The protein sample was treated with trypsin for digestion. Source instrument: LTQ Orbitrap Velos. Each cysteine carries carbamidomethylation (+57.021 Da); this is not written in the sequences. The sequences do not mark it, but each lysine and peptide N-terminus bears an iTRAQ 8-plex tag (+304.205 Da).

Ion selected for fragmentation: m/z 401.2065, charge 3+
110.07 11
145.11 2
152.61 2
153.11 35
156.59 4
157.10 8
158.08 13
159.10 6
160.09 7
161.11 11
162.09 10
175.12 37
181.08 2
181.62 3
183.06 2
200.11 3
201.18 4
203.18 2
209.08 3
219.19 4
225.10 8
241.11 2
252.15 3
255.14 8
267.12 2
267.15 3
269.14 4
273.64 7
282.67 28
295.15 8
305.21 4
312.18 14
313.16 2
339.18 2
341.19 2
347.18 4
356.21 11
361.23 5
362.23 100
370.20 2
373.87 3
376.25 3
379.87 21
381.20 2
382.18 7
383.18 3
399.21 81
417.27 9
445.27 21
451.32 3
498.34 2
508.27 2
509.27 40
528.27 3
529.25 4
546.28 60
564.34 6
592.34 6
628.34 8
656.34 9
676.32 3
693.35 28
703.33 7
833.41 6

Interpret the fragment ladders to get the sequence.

The precursor, m/z 401.2065 with charge state 3+, has neutral mass 1200.598 Da.

y series, C-terminal end first, starting from the mass of water plus a proton (19.018):
y1 175.12: +156.10 = R
y2 312.18: +137.06 = H
y3 399.21: +87.03 = S
y4 546.28: +147.07 = F
y5 693.35: +147.07 = F
How far from the last y ion to MH+? 508.25 = a gap (could be G + M(+15.99), after taking off the terminal +304.21, in either order)

b series from the N-terminal end, starting value H+ (1.007):
b1 362.23: +361.22 = G with the terminal +304.21
b2 509.27: +147.04 = M(+15.99)
b3 656.34: +147.07 = F

The spectrum matches GM(ox)FFSHR, whose calculated mass is 1200.602 Da.

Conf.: 99%
Peak assignments: 362.23 b1 | 399.21 y3 | 546.28 y4 | 509.27 b2 | 175.12 y1 | 693.35 y5 | 379.87 p-CH4SO^3 | 445.27 b2-CH4SO | 312.18 y2 | 110.07 immonium H | 656.34 b3 | 225.10 internal SH | 295.15 y2-NH3 | 628.34 a3 | 273.64 y4^2 | 382.18 y3-NH3 | 529.25 y4-NH3 | 347.18 y5^2 | 156.59 y2^2 | 200.11 y3^2 | 676.32 y5-NH3 | 528.27 y4-H2O | 381.20 y3-H2O